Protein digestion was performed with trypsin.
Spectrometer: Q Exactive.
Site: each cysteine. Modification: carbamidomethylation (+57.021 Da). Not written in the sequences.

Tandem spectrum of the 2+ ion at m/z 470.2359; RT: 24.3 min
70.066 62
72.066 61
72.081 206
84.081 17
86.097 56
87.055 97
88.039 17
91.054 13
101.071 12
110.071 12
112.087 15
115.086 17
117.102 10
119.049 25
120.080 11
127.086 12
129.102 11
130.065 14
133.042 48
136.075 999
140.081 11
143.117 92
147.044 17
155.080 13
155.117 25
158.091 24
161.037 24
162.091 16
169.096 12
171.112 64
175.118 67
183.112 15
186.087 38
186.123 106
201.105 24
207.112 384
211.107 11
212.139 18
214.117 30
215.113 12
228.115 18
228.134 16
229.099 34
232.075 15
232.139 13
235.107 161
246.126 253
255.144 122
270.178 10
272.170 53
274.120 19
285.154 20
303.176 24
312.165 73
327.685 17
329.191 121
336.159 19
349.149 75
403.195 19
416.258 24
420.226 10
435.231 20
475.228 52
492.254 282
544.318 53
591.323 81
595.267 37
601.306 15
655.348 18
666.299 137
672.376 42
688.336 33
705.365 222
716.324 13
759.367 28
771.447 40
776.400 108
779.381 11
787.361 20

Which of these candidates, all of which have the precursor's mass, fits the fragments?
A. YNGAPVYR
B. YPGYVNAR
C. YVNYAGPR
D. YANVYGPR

Option D: YANVYGPR.

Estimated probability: 0.99
Peaks accounted for:
  70.066 P immonium
  72.081 V immonium
  87.055 N immonium
  112.087 R-NH3 immonium
  127.086 int GP-CO
  136.075 Y immonium
  155.080 int GP
  158.091 y1-NH3+
  175.118 y1+
  186.087 int AN
  186.123 int NV-CO
  207.112 a2+
  214.117 int NV
  235.107 b2+
  255.144 y2-NH3+
  272.170 y2+
  285.154 int ANV
  312.165 y3-NH3+
  329.191 y3+
  349.149 b3+
  475.228 y4-NH3+
  492.254 y4+
  591.323 y5+
  688.336 y6-NH3+
  705.365 y6+
  759.367 y7-NH3+
  776.400 y7+